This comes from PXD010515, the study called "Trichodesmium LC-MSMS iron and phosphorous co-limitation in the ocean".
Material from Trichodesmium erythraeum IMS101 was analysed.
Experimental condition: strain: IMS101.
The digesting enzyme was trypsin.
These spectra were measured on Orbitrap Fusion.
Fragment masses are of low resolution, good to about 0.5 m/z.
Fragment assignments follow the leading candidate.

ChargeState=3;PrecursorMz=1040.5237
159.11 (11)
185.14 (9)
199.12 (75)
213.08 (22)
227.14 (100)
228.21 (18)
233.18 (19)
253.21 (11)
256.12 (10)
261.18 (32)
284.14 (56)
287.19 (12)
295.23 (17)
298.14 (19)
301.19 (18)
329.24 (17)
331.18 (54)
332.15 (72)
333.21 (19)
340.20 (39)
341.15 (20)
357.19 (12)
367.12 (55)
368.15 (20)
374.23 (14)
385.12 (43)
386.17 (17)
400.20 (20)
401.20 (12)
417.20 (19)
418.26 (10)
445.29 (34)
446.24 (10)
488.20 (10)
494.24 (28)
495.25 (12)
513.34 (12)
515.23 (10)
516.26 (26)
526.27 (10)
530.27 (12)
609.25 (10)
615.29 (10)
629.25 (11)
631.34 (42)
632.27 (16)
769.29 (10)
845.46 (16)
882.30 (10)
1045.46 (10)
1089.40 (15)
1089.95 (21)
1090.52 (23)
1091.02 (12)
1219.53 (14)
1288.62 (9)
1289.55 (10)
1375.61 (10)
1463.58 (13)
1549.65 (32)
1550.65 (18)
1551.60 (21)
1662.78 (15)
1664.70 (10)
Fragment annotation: 331.18: y3 +PSK, 494.24: y4 +Y, 631.34: y5 +H, 845.46: y7 +TI, 1288.62: y10 +WEQ, 1375.61: y11 +S, 1549.65: y13 +SS, 1662.78: y14 +I, 1089.95: y18(2+), 227.14: b2 +LL, 340.20: b3 +L, 199.12: a2, 159.11: immonium W, 495.25: y4 M+1, 632.27: y5 M+1, 1550.65: y13 M+1
Ranking:
1) LLLFAPDATPWTMISSSWEQTIHYPSK 0.90
Elemental formula: C146H215N33O41S
Calculated monoisotopic mass: 3118.5474 Da
Bond coverage: 11 of 26
From protein: VWFA domain-containing protein (Tery_3508, Q10YS6)
Position in protein: 183-209
Neutral mass: 3118.549 Da
Stretches of unproven order: F4-T9, P10-M13, W18-Q20, T21-I22, P25-K27